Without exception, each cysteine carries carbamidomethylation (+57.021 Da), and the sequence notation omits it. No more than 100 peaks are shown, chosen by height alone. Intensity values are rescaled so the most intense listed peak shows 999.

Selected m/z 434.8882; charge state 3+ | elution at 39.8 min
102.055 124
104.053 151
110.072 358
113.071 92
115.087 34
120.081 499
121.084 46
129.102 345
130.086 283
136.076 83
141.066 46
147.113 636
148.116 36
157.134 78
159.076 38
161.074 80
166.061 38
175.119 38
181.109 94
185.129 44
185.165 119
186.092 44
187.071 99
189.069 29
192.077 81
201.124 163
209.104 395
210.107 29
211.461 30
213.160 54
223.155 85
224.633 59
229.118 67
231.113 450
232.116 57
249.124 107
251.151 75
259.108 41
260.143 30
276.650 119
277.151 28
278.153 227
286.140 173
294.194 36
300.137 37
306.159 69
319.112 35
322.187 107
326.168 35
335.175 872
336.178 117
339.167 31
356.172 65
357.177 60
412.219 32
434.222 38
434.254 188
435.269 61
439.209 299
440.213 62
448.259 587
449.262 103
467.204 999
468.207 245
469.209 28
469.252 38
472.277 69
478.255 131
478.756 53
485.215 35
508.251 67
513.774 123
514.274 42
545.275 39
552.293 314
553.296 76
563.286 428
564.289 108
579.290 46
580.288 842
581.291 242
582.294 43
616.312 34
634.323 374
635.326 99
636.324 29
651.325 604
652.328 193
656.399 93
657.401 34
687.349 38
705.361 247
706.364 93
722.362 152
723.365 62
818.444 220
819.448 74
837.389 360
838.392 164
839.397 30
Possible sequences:
1. EFAHIAADLGMK: 50%
2. EFAHLAADLGMK: 50%
Leucine and isoleucine cannot be told apart here.
Observed mass: 1301.643 Da
Peak labels (first sequence): 102.055 is a1; 104.053 is Imm-M; 110.072 is Imm-H; 120.081 is Imm-F; 121.084 is Imm-F iso1; 129.102 is y1-H2O; 130.086 is y1-NH3; 147.113 is y1; 148.116 is y1 iso1; 157.134 is IA-CO internal; 159.076 is AD-CO internal; 161.074 is GM-CO internal; 181.109 is AH-CO internal; 185.129 is IA internal; 187.071 is AD internal; 189.069 is GM internal; 201.124 is DL-CO internal; 209.104 is AH internal; 210.107 is AH internal iso1; 223.155 is HI-CO internal; 224.633 is y4++; 229.118 is DL internal; 249.124 is a2; 251.151 is HI internal; 259.108 is b2-H2O; 260.143 is y2-H2O; 278.153 is y2; 286.140 is DLG internal; 322.187 is AHI internal; 326.168 is b6-H2O++; 335.175 is y3; 336.178 is y3 iso1; 356.172 is FAH internal; 357.177 is ADLG internal; 448.259 is y4; 449.262 is y4 iso1; 467.204 is b4-H2O; 468.207 is b4-H2O iso1; 469.209 is b4-H2O iso2; 469.252 is y9-H2O++; 478.255 is y9++; 478.756 is y9++ iso1; 485.215 is b4; 513.774 is y10++; 514.274 is y10++ iso1; 545.275 is y5-H2O; 563.286 is y5; 564.289 is y5 iso1; 580.288 is b5-H2O; 581.291 is b5-H2O iso1; 582.294 is b5-H2O iso2; 616.312 is y6-H2O; 634.323 is y6; 635.326 is y6 iso1; 636.324 is y6 iso2; 651.325 is b6-H2O; 652.328 is b6-H2O iso1; 687.349 is y7-H2O; 705.361 is y7; 706.364 is y7 iso1; 722.362 is b7-H2O; 723.365 is b7-H2O iso1; 818.444 is y8; 819.448 is y8 iso1; 837.389 is b8-H2O; 838.392 is b8-H2O iso1; 839.397 is b8-H2O iso2

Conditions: Material from Cupriavidus necator H16 was analysed. The digesting enzyme was trypsin. Peptides were fragmented with HCD and the spectra were recorded on Q Exactive HF.